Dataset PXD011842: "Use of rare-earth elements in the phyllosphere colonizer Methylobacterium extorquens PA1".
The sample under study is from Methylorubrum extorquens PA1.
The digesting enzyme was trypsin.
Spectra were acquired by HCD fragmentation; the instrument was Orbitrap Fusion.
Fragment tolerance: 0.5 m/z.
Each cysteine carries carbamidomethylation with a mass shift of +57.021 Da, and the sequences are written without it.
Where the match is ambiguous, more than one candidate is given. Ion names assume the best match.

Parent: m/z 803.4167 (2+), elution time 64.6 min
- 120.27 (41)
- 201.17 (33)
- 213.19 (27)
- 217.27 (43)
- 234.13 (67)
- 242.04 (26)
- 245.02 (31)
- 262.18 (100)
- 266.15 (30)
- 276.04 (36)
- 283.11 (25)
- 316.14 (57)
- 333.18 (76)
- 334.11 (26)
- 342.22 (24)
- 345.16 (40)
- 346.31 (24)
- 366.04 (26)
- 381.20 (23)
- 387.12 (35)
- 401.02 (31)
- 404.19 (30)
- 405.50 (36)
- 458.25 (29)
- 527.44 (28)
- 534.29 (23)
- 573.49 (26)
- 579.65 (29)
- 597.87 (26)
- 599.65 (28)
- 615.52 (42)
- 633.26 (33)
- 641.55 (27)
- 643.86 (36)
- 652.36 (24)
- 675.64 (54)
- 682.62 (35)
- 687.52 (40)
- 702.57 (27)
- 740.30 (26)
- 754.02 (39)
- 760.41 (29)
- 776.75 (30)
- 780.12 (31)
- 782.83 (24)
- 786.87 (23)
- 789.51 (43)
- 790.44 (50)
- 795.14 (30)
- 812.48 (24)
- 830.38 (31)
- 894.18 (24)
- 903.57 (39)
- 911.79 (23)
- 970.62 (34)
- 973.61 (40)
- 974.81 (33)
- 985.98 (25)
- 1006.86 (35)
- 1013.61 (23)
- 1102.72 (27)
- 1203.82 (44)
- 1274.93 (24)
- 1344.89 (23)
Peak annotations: {"345.16": "y3", "458.25": "y4", "573.49": "y5", "702.57": "y6", "789.51": "y7", "973.61": "y9", "1344.89": "y14", "262.18": "b2", "333.18": "b3", "404.19": "b4", "633.26": "b7", "316.14": "b3-NH3", "234.13": "a2", "534.29": "a6", "120.27": "immonium F"}
Candidate peptides:
1) NFAATGAAISEDIAVR | 0.99
Elemental formula: C69H112N20O24; Theoretical neutral mass: 1604.8158 Da; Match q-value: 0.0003; Measured neutral mass: 1604.819 Da; Residues the ladder does not order: N1-F2, T5-A7, A8-I9, A14-R16